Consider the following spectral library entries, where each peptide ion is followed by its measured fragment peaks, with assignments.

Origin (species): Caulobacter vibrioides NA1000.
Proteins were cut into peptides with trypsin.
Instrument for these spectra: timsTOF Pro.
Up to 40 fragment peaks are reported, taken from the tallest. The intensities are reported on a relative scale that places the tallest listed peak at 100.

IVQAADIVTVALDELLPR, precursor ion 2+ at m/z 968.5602
272.168 93 y2
355.236 23
372.257 51
384.228 27
385.258 69 y3
412.251 28 b4
413.236 46
435.244 43
454.266 34
455.296 37 a5
483.289 54 b5
502.186 31
512.240 42
595.326 28
598.316 37 b6
612.338 56
612.373 25
627.381 62 y5
683.410 38 a7
711.406 38 b7
713.407 29
724.403 23 y6-H2O
742.414 48 y6
810.464 30 b8
811.479 22
845.913 38
856.484 31
875.483 34
884.526 26
912.504 25
926.518 100
926.540 31 y8
928.493 32
937.267 34
959.838 58
1043.643 34
1126.650 62 y10
1130.634 38
1225.726 31 y11
1472.772 24
Probability: 99%

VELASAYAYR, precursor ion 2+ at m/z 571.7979
201.123 4 a2
229.117 5 b2
243.132 5 int EL
255.154 6
270.107 5
277.114 4
278.146 5
300.153 8
306.183 6
321.147 4
339.185 7
342.174 8
342.183 6
342.201 4 b3
343.205 8
356.673 8 y6-H2O²⁺
392.193 4 y3-NH3
409.215 18 y3
458.745 5
464.215 4
483.265 4
498.290 4
518.246 6
543.316 4
558.803 5
562.800 8 precursor-H2O²⁺
574.322 12
597.383 5
604.281 4
643.319 42 y5
730.354 92 y6
740.332 5
801.389 100 y7
867.484 4
901.508 6
902.525 5
914.444 7
914.474 84 y8
969.385 5
1043.523 32 y9
Probability: 99%

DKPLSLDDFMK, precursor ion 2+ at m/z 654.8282
209.091 4
226.118 6 b2-H2O
227.101 1 b2-NH3
280.163 2
298.172 2
341.182 1 b3
378.127 2 int DDF
393.249 1
410.257 1
425.219 5 y3
426.273 3 int KPLS
431.181 3
526.289 3 int PLSLD
527.287 3
540.248 5 y4
550.249 3
560.236 2
578.244 4
588.313 1 y10-H2O²⁺
595.303 2
623.304 3
641.313 8 int PLSLDD
675.295 2
709.290 1
760.385 3
768.359 7 y6
788.377 3
843.420 2
855.390 31 y7
871.479 2
919.418 2
968.475 11 y8
1031.511 2 b9
1047.495 1
1047.519 3 y9-H2O
1065.528 100 y9
1193.629 6 y10
1290.642 6
1291.612 2
1308.649 36 precursor
Probability: 99%

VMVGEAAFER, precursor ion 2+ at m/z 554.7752
203.124 7 a2
226.118 10
288.118 8
316.148 6
353.219 6
363.202 10
372.191 7
389.217 13
393.719 8
401.201 8
416.187 10
442.240 54
451.230 13 y3
501.269 7
502.297 10
505.243 13 y9²⁺
522.262 20 y4
531.317 12
593.302 51 y5
601.304 12
610.300 9
618.346 75
649.369 36
717.413 82
718.443 8
719.375 9
723.342 11
779.367 97 y7
781.408 6
786.426 11
833.364 8
864.485 88
866.408 25
878.439 100 y8
883.488 23
905.465 8
935.512 12
935.545 6
936.524 39
1009.480 9 y9
Probability: 99%

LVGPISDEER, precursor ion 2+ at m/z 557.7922
213.158 1 b2
268.163 3 int GPI
270.181 1 b3
304.153 2
304.161 4 y2
339.236 5
355.199 2 int GPIS
416.174 1 y3-NH3
416.190 1
428.711 1
433.206 7 y3
443.189 1
501.251 2 y9²⁺
531.206 1 y4-NH3
548.230 8 y4
548.784 1 precursor-H2O²⁺
617.249 2 y5-H2O
635.263 72 y5
637.260 2
748.344 10
748.348 14 y6
828.389 1
845.403 41 y7
884.401 5 y8-H2O
902.364 1
902.390 3
902.422 100 y8
1001.488 8 y9
1011.475 8
Probability: 99%

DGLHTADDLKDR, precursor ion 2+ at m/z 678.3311
256.096 5
268.128 3 b3-H2O
290.144 3 y2
378.183 5
386.161 3
395.203 5
462.242 3
470.190 5
506.238 4 b5-H2O
525.315 3
526.760 5 y9-H2O²⁺
535.765 6 y9²⁺
536.265 8 y9²⁺ M+1
542.722 4
546.336 3
590.279 4
620.820 3 y11²⁺
622.301 3
644.330 3
646.362 3 y5
648.316 4
650.749 3
656.823 3
660.324 5
661.364 3
661.841 3
669.327 6 precursor-H2O²⁺
669.838 3
670.352 5
761.405 5
762.381 4
808.318 5
832.409 8 y7
843.327 3
871.499 13
933.455 15 y8
972.538 6
1071.516 4
1338.643 14
1355.660 100
Probability: 99%